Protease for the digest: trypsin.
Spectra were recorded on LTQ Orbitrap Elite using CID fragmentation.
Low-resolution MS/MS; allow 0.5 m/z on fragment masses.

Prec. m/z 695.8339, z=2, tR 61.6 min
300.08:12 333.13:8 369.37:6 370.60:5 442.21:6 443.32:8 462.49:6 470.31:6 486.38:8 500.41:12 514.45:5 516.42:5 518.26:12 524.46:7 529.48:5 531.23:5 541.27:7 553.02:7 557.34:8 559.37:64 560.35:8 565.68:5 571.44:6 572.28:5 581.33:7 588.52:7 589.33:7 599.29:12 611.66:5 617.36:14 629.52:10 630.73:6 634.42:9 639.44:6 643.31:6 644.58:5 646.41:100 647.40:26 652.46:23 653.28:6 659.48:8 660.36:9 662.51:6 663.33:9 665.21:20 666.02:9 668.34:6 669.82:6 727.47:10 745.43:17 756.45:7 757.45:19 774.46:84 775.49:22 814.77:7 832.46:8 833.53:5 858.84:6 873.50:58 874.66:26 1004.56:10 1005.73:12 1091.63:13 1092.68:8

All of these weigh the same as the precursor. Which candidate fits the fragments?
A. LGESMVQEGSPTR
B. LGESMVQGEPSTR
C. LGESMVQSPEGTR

C fits best. In terms of matched b and y ions, the counts are 11 for A, 11 for B and 14 for C.

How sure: 99%
Matched peaks: y3 (333.13) | y5 (559.37) | y6 (646.41) | y7 (774.46) | y8 (873.50) | y9 (1004.56) | y10 (1091.63) | y12²⁺ (639.44) | b3 (300.08) | b5 (518.26) | b6 (617.36) | b7 (745.43) | b8 (832.46) | y5-H2O (541.27) | y7-H2O (756.45) | y7-NH3 (757.45) | b4-H2O (369.37) | b5-H2O (500.41) | b6-H2O (599.29) | b7-H2O (727.47) | a6 (589.33) | y5 isotope (560.35) | y6 isotope (647.40) | y7 isotope (775.49) | b8 isotope (833.53) | y8 isotope (874.66) | y10 isotope (1092.68)